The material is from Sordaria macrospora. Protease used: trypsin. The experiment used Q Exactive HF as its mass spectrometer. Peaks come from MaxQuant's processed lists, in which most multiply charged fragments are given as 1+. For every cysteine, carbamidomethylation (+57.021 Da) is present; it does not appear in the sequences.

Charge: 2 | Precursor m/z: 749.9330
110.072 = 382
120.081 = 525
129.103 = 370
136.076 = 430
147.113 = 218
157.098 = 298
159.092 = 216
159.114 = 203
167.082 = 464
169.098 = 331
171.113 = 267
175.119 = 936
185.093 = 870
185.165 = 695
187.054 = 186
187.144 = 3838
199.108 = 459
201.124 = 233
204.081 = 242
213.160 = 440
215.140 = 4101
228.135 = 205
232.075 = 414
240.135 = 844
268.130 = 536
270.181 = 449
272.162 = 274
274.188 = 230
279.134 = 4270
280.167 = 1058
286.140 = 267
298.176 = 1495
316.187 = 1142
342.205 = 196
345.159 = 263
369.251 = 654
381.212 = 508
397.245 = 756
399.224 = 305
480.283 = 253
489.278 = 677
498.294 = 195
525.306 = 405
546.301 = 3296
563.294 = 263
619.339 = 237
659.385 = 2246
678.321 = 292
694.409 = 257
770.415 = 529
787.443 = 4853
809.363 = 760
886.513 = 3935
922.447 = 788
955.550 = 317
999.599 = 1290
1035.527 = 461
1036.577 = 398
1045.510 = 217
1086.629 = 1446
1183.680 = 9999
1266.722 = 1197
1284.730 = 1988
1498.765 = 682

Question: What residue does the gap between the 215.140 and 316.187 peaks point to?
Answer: The peaks are 101.047 apart, matching threonine (T) with residue mass 101.048.

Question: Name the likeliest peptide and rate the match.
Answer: TLTPSLVQLGSQVR
Confidence: 0.99
Alternatives: none found

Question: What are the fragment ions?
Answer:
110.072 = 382 [?]
120.081 = 525 [?]
129.103 = 370 [?]
136.076 = 430 [?]
147.113 = 218 [?]
157.098 = 298 [PS-CO internal]
159.092 = 216 [?]
159.114 = 203 [?]
167.082 = 464 [PS-H2O internal]
169.098 = 331 [?]
171.113 = 267 [LG internal]
175.119 = 936 [y1]
185.093 = 870 [PS internal]
185.165 = 695 [LV-CO internal]
187.054 = 186 [?]
187.144 = 3838 [a2]
199.108 = 459 [TP internal]
201.124 = 233 [SL internal]
204.081 = 242 [?]
213.160 = 440 [LV internal]
215.140 = 4101 [b2]
228.135 = 205 [VQ internal]
232.075 = 414 [?]
240.135 = 844 [?]
268.130 = 536 [TPS-H2O internal]
270.181 = 449 [?]
272.162 = 274 [?]
274.188 = 230 [y2]
279.134 = 4270 [?]
280.167 = 1058 [?]
286.140 = 267 [TPS internal]
298.176 = 1495 [b3-H2O]
316.187 = 1142 [b3]
342.205 = 196 [?]
345.159 = 263 [?]
369.251 = 654 [?]
381.212 = 508 [?]
397.245 = 756 [PSLV internal]
399.224 = 305 [LTPS internal]
480.283 = 253 [?]
489.278 = 677 [y4]
498.294 = 195 [?]
525.306 = 405 [PSLVQ internal]
546.301 = 3296 [y5]
563.294 = 263 [?]
619.339 = 237 [?]
659.385 = 2246 [y6]
678.321 = 292 [?]
694.409 = 257 [b7-H2O]
770.415 = 529 [y7-NH3]
787.443 = 4853 [y7]
809.363 = 760 [?]
886.513 = 3935 [y8]
922.447 = 788 [?]
955.550 = 317 [?]
999.599 = 1290 [y9]
1035.527 = 461 [?]
1036.577 = 398 [?]
1045.510 = 217 [?]
1086.629 = 1446 [y10]
1183.680 = 9999 [y11]
1266.722 = 1197 [y12-H2O]
1284.730 = 1988 [y12]
1498.765 = 682 [?]